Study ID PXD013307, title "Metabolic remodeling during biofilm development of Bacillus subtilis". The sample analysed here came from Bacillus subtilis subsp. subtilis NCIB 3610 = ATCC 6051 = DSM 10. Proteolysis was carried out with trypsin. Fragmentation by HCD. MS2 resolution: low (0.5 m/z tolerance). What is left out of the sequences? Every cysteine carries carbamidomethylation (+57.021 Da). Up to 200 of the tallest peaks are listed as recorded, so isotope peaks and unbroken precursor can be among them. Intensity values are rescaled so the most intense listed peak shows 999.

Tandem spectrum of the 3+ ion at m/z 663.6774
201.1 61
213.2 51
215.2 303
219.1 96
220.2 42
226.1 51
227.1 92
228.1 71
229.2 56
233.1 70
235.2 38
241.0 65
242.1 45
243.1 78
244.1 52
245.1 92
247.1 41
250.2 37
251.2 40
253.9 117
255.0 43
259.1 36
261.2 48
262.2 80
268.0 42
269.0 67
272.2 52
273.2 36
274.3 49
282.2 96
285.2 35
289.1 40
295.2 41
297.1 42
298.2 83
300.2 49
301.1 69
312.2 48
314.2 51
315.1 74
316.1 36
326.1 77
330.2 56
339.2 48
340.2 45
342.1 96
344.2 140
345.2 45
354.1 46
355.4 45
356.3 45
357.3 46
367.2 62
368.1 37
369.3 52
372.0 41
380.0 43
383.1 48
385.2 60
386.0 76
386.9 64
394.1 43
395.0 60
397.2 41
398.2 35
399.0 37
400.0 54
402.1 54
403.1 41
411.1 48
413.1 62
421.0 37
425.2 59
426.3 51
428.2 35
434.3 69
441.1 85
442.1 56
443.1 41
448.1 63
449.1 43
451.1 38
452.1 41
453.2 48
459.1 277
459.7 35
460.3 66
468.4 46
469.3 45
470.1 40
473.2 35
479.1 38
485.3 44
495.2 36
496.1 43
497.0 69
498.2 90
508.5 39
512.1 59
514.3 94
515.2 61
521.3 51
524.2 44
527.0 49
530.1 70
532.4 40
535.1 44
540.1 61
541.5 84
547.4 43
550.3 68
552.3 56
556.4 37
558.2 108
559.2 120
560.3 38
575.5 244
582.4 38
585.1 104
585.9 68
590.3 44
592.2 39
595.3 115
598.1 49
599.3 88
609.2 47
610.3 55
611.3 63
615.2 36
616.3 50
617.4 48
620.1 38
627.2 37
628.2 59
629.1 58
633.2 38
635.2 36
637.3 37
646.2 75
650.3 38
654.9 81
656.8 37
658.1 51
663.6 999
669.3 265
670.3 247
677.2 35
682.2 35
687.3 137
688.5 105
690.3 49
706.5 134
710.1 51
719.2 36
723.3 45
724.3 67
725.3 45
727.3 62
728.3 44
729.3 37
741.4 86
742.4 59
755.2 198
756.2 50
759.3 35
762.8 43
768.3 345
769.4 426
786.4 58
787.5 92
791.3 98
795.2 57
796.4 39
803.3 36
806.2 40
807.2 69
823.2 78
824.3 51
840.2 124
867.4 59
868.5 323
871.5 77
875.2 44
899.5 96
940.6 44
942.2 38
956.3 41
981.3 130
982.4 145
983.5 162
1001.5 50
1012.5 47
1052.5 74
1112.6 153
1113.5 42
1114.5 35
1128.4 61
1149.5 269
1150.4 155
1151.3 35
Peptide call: GTLQNINVPALLCFGEDK (near certain)
Mods: only the fixed ones
Theoretical neutral mass: 1988.0037 Da
Cleavages seen: 10 of 17
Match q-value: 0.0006
Protein: AB hydrolase superfamily protein YdjP (ydjP, O34592)
Protein positions: 201-218
Protein's organism: Bacillus subtilis
Observed mass: 1988.010 Da
Stretches of unproven order: G1-L3, N5-I6, N7-V8, G15-K18
Assignments: y4 at 448.1; y5 at 595.3; y6 at 755.2; y7 at 868.5; y8 at 981.3; y9 at 1052.5; y10 at 1149.5; y10^2+ at 575.5; b3 at 272.2; b4 at 400.0; b6 at 627.2; y6 isotope at 756.2; y10 isotope at 1150.4